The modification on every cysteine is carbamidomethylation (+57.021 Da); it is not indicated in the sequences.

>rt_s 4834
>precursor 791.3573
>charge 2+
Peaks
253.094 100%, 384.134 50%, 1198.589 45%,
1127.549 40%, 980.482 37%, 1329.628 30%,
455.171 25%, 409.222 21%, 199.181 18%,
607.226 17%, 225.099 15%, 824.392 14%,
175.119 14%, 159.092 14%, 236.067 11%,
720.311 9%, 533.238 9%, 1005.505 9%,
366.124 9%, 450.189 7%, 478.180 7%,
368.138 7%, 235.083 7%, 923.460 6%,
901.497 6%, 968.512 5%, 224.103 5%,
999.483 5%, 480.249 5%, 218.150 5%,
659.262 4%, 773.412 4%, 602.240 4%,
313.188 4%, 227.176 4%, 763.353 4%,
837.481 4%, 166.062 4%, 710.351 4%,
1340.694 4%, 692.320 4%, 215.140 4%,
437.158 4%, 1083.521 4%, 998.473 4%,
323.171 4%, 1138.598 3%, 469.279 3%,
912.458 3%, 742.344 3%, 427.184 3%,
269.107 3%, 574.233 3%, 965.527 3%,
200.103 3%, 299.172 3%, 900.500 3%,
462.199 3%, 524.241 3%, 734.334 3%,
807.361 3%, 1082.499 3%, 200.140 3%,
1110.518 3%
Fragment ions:
* 253.094 = b2
* 384.134 = b3
* 1198.589 = y11
* 1127.549 = y10
* 980.482 = y9
* 1329.628 = y12
* 455.171 = b4
* 409.222 = y3
* 225.099 = a2
* 824.392 = y7
* 175.119 = y1
* 366.124 = b3-H2O
* 235.083 = b2-H2O
* 923.460 = y8
* 659.262 = b6
* 602.240 = b5
* 710.351 = y6
* 437.158 = b4-H2O
* 269.107 = internal-HM
* 807.361 = y7-NH3
* 1110.518 = y10-NH3
Matches:
#1 DHMAFGVNSVDSFR - high
PTMs: none; Theoretical neutral mass: 1580.7042 Da; Mass error: -2.6 ppm; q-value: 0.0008; Neutral mass: 1580.700 Da; Cleavage: one end was not made by the enzyme

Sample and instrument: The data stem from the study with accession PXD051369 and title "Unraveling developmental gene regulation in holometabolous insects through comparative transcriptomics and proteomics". Organism: Bombyx mori. The sample: material: whole animal; time: egg, freshly laid (white); stage: egg. Digestion protease: trypsin. Tandem mass spectra were obtained on Orbitrap Exploris 480 by means of HCD fragmentation.